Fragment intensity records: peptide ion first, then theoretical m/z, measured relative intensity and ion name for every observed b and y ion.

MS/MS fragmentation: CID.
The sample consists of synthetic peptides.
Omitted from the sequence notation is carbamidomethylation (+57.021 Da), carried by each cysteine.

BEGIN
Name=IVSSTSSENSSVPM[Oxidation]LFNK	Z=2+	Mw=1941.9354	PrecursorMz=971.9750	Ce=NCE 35
	300.192,1 <b3>
	387.224,1 <b4>
	408.224,33 <y3>
	488.271,6 <b5>
	521.308,23 <y4>
	576.790,1 <y10(2+)>
	662.336,1 <b7>
	668.344,8 <y5>
	684.827,4 <y12(2+)>
	728.343,1 <y13(2+)>
	765.396,999 <y6>
	791.378,14 <b8>
	822.383,8 <y15(2+)>
	864.465,62 <y7>
	865.899,56 <y16(2+)>
	905.421,29 <b9>
	915.433,4 <y17(2+)>
	951.497,46 <y8>
	992.453,19 <b10>
	1038.529,43 <y9>
	1079.485,29 <b11>
	1152.572,43 <y10>
	1178.554,247 <b12>
	1275.606,1 <b13>
	1281.614,21 <y11>
	1368.646,30 <y12>
	1422.642,13 <b14>
	1455.678,38 <y13>
	1535.726,34 <b15>
	1556.726,5 <y14>
	1643.758,5 <y15>
	1682.794,29 <b16>
	1730.790,2 <y16>
	1796.837,10 <b17>
END

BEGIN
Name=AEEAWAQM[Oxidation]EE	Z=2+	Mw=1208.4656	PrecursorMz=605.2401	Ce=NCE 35
	201.087,36 <b2>
	277.103,18 <y2>
	330.130,36 <b3>
	401.167,94 <b4>
	424.138,115 <y3>
	552.197,231 <y4>
	587.246,999 <b5>
	623.234,699 <y5>
	658.283,181 <b6>
	786.342,103 <b7>
	809.313,119 <y6>
	880.351,42 <y7>
	933.377,32 <b8>
	1009.393,2 <y8>
	1062.420,51 <b9>
	1138.436,1 <y9>
END

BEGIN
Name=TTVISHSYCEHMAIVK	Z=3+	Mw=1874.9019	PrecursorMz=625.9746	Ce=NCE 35
	203.103,28 <b2>
	246.181,21 <y2>
	281.175,1 <y5(2+)>
	302.171,34 <b3>
	320.177,18 <b6(2+)>
	349.705,19 <y6(2+)>
	359.265,10 <y3>
	414.226,2 <y7(2+)>
	415.255,18 <b4>
	430.302,24 <y4>
	445.224,1 <b8(2+)>
	494.241,21 <y8(2+)>
	502.287,7 <b5>
	561.343,50 <y5>
	575.773,26 <y9(2+)>
	589.761,17 <b10(2+)>
	619.289,51 <y10(2+)>
	639.346,7 <b6>
	658.290,70 <b11(2+)>
	687.818,232 <y11(2+)>
	698.402,48 <y6>
	723.811,42 <b12(2+)>
	726.378,10 <b7>
	731.334,595 <y12(2+)>
	759.329,120 <b13(2+)>
	787.876,808 <y13(2+)>
	815.871,207 <b14(2+)>
	827.444,27 <y7>
	837.411,999 <y14(2+)>
	865.405,170 <b15(2+)>
	887.934,64 <y15(2+)>
	889.441,16 <b8>
	987.475,23 <y8>
	1049.472,4 <b9>
	1150.538,29 <y9>
	1178.515,11 <b10>
	1237.570,36 <y10>
	1315.574,7 <b11>
	1446.614,1 <b12>
	1461.661,2 <y12>
END

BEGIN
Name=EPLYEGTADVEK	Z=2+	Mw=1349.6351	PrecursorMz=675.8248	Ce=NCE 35
	227.103,1 <b2>
	276.155,35 <y2>
	340.187,4 <b3>
	360.182,1 <y7(2+)>
	375.224,36 <y3>
	424.703,2 <y8(2+)>
	490.251,81 <y4>
	503.250,11 <b4>
	506.235,63 <y9(2+)>
	561.288,125 <y5>
	562.777,130 <y10(2+)>
	611.304,17 <y11(2+)>
	632.293,16 <b5>
	662.336,57 <y6>
	689.314,2 <b6>
	719.357,999 <y7>
	790.362,3 <b7>
	848.400,536 <y8>
	861.399,7 <b8>
	976.426,10 <b9>
	1011.463,145 <y9>
	1075.494,4 <b10>
	1124.547,19 <y10>
	1204.537,5 <b11>
END

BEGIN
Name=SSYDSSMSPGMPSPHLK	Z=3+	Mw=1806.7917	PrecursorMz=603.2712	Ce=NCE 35
	175.071,26 <b2>
	199.132,5 <y3(2+)>
	260.197,3 <y2>
	291.174,1 <y5(2+)>
	338.135,15 <b3>
	339.700,155 <y6(2+)>
	397.256,6 <y3>
	405.221,24 <y7(2+)>
	433.731,4 <y8(2+)>
	453.162,72 <b4>
	482.258,238 <y9(2+)>
	494.309,44 <y4>
	525.774,170 <y10(2+)>
	540.194,38 <b5>
	581.341,91 <y5>
	591.294,325 <y11(2+)>
	627.226,29 <b6>
	634.810,137 <y12(2+)>
	678.326,650 <y13(2+)>
	678.393,650 <y6>
	735.839,420 <y14(2+)>
	758.266,28 <b7>
	774.808,8 <b15(2+)>
	809.434,53 <y7>
	817.371,999 <y15(2+)>
	831.350,27 <b16(2+)>
	845.298,49 <b8>
	860.887,25 <y16(2+)>
	866.455,27 <y8>
	942.351,4 <b9>
	963.508,54 <y9>
	999.372,84 <b10>
	1050.540,10 <y10>
	1130.413,44 <b11>
	1227.466,1 <b12>
	1355.645,2 <y13>
END

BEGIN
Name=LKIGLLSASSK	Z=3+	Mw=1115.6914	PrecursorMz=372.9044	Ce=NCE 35
	147.113,49 <y1>
	196.611,49 <y4(2+)>
	206.650,1 <b4(2+)>
	234.145,36 <y2>
	240.127,264 <y5(2+)>
	242.186,168 <b2>
	263.192,71 <b5(2+)>
	296.669,266 <y6(2+)>
	319.734,561 <b6(2+)>
	321.177,343 <y3>
	353.211,25 <y7(2+)>
	355.270,184 <b3>
	363.250,178 <b7(2+)>
	392.214,346 <y4>
	398.768,58 <b8(2+)>
	412.292,37 <b4>
	438.263,333 <y9(2+)>
	442.284,9 <b9(2+)>
	479.246,999 <y5>
	485.800,12 <b10(2+)>
	525.376,243 <b5>
	592.330,75 <y6>
	638.460,153 <b6>
	705.414,13 <y7>
	725.492,27 <b7>
	762.436,9 <y8>
	875.520,1 <y9>
END

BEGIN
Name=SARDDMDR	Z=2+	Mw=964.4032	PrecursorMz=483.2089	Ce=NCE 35
	159.076,23 <b2>
	175.119,516 <y1>
	273.119,38 <b5(2+)>
	290.146,48 <y2>
	315.178,71 <b3>
	326.124,41 <y5(2+)>
	396.153,96 <b7(2+)>
	404.174,127 <y6(2+)>
	421.186,614 <y3>
	430.204,300 <b4>
	439.693,243 <y7(2+)>
	536.213,165 <y4>
	545.231,668 <b5>
	651.240,315 <y5>
	676.272,167 <b6>
	791.299,999 <b7>
	807.341,12 <y6>
END

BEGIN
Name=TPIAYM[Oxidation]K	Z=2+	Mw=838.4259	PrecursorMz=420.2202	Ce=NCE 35
	147.113,17 <y1>
	199.108,163 <b2>
	294.148,48 <y2>
	312.192,139 <b3>
	321.170,173 <y5(2+)>
	369.696,999 <y6(2+)>
	383.229,83 <b4>
	457.212,222 <y3>
	528.249,504 <y4>
	546.292,15 <b5>
	641.333,558 <y5>
	693.328,22 <b6>
	738.385,74 <y6>
END

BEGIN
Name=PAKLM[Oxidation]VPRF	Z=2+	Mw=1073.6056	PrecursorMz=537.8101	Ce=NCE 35
	166.086,49 <y1>
	169.097,40 <b2>
	279.159,13 <b5(2+)>
	297.192,175 <b3>
	322.187,39 <y2>
	333.176,5 <y5(2+)>
	377.220,6 <b7(2+)>
	389.718,36 <y6(2+)>
	410.276,307 <b4>
	419.240,254 <y3>
	453.765,999 <y7(2+)>
	455.271,249 <b8(2+)>
	489.284,395 <y8(2+)>
	518.309,199 <y4>
	557.312,43 <b5>
	656.380,124 <b6>
	665.344,466 <y5>
	753.433,20 <b7>
	778.428,539 <y6>
	906.523,118 <y7>
	909.534,40 <b8>
	977.560,41 <y8>
END

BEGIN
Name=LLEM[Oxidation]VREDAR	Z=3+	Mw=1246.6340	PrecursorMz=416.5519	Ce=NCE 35
	175.119,3 <y1>
	181.095,1 <y3(2+)>
	227.175,104 <b2>
	245.616,2 <y4(2+)>
	246.156,111 <y2>
	323.667,10 <y5(2+)>
	356.218,5 <b3>
	361.183,2 <y3>
	373.201,12 <y6(2+)>
	379.715,7 <b6(2+)>
	444.236,1 <b7(2+)>
	446.719,28 <y7(2+)>
	490.226,4 <y4>
	501.750,113 <b8(2+)>
	503.253,33 <b4>
	511.240,999 <y8(2+)>
	537.268,1 <b9(2+)>
	567.782,141 <y9(2+)>
	602.322,2 <b5>
	646.327,1 <y5>
	758.423,2 <b6>
	887.466,1 <b7>
END